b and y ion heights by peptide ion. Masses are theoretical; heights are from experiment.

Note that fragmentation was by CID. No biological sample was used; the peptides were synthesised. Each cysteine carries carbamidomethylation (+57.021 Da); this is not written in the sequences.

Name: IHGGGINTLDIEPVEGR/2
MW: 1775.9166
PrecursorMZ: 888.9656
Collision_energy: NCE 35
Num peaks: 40
251.150 5 b2
308.172 4 b3
361.183 6 y3
365.193 1 b4
422.215 7 b5
432.240 2 b9^2
457.733 1 y8^2
460.251 2 y4
514.275 2 y9^2
535.299 25 b6
546.296 2 b11^2
557.304 100 y5
564.798 9 y10^2
610.817 2 b12^2
621.820 3 y11^2
649.342 16 b7
659.344 1 b13^2
686.347 51 y6
706.873 5 y13^2
735.383 1 y14^2
750.389 14 b8
763.894 11 y15^2
773.399 2 b15^2
799.431 70 y7
832.424 84 y16^2
863.473 34 b9
914.458 53 y8
978.500 57 b10
1027.542 30 y9
1091.584 41 b11
1128.589 22 y10
1220.627 77 b12
1242.632 53 y11
1355.717 5 y12
1412.738 7 y13
1416.748 6 b14
1469.759 12 y14
1526.781 90 y15
1545.791 11 b15
1602.812 4 b16

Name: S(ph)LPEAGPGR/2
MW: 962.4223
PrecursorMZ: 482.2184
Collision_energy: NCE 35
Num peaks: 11
175.119 2 y1
281.090 14 b2
329.193 6 y3
342.177 100 y7^2
386.215 26 y4
457.252 12 y5
507.185 4 b4
578.222 9 b5
586.294 4 y6
635.244 2 b6
683.347 44 y7

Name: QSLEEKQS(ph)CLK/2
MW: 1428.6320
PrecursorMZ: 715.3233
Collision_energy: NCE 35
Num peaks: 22
216.098 2 b2
260.197 9 y2
329.182 13 b3
358.146 5 y5^2
420.228 37 y3
422.193 16 y6^2
458.225 11 b4
486.715 69 y7^2
505.713 9 b8^2
551.236 19 y8^2
585.728 27 b9^2
587.267 86 b5
607.778 58 y9^2
642.271 52 b10^2
651.294 100 y10^2
715.284 2 y5
843.379 59 y6
972.422 35 y7
1010.419 3 b8
1101.465 9 y8
1283.534 13 b10
1301.581 4 y10

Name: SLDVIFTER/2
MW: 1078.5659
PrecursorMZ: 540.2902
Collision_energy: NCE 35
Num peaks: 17
175.119 5 y1
201.123 23 b2
304.162 10 y2
316.150 38 b3
382.719 1 y6^2
405.209 33 y3
415.219 53 b4
440.232 5 y7^2
496.774 8 y8^2
528.303 74 b5
552.278 95 y4
665.362 100 y5
675.371 14 b6
764.430 24 y6
776.419 5 b7
879.457 81 y7
905.461 3 b8

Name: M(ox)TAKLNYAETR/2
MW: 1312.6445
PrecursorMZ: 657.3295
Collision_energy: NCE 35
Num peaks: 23
249.090 19 b2
276.167 49 y2
320.127 8 b3
405.209 7 y3
448.222 7 b4
476.246 17 y4
497.769 24 y8^2
519.750 3 b9^2
533.288 33 y9^2
561.307 13 b5
570.274 3 b10^2
583.812 11 y10^2
639.310 60 y5
675.349 4 b6
753.353 68 y6
838.413 4 b7
866.437 100 y7
909.450 4 b8
994.532 37 y8
1038.492 29 b9
1065.569 17 y9
1139.540 3 b10
1166.616 3 y10

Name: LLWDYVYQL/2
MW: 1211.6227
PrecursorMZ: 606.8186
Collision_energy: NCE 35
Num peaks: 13
227.175 5 b2
260.160 6 y2
413.255 3 b3
423.224 69 y3
522.292 16 y4
528.282 7 b4
685.356 5 y5
691.345 19 b5
790.413 100 b6
800.383 2 y6
953.477 15 b7
986.462 4 y7
1081.535 17 b8